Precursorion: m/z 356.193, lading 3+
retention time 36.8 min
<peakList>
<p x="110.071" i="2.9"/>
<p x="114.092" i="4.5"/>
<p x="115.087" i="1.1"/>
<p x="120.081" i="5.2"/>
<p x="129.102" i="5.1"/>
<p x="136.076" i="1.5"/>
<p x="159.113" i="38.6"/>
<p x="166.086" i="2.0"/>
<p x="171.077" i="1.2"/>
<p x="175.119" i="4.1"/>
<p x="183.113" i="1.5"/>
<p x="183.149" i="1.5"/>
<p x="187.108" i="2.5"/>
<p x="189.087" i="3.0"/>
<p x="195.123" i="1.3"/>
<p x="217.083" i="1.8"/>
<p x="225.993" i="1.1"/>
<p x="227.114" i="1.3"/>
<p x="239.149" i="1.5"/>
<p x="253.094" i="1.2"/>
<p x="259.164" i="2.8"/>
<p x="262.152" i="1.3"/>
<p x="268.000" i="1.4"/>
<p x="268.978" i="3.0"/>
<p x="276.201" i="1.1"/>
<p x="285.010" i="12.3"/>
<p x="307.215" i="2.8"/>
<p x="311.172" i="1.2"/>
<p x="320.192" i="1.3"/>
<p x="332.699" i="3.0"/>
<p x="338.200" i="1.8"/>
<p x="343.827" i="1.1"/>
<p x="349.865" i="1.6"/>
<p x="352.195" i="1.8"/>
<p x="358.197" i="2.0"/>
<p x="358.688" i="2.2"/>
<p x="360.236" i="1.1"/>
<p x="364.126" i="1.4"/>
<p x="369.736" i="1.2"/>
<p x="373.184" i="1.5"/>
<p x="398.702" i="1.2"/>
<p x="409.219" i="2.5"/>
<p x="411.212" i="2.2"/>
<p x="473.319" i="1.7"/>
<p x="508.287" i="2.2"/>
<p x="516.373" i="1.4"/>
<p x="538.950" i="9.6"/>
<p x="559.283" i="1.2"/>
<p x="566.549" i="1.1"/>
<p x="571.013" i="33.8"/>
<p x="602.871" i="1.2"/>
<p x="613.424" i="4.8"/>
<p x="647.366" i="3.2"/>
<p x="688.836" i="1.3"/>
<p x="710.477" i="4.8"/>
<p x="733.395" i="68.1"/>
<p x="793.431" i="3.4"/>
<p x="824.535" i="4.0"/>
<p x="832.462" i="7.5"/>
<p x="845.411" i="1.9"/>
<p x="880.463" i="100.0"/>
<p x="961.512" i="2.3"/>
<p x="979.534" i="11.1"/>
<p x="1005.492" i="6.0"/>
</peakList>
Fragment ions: F immonium = 120.08, a2 = 159.11, y1 = 166.09, b2 = 187.11, internal-SE-CO = 189.09, internal-SE = 217.08, y5 2+ = 332.70, internal-SER = 373.18, y3 = 409.22, y4 = 508.29, b5 = 559.28, y5-NH3 = 647.37, y6 = 793.43, y7 = 880.46, y8-H2O = 961.51, y8 = 979.53
Rank 1: SVSERVSRF
Est. probability: 99%
Modifications: none | Chemical formula: C45H75N15O15 | Monoisotopic mass: 1065.5567 Da | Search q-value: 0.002 | From protein: Neurabin-2 (PPP1R9B, Q96SB3) | Organism: Homo sapiens | Precursor neutral mass: 1065.557 Da | Order taken from the database: S7-R8

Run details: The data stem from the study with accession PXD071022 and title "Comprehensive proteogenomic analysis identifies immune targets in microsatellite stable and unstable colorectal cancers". Material from Homo sapiens was analysed. The sample: material: primary tumor tissue (colon); clinical group: colorectal adenocarcinoma; extract: HLA class I peptides (W6/32 immunoprecipitation). A protease was not used on the sample before the peptides were measured. The data come from Orbitrap Ascend.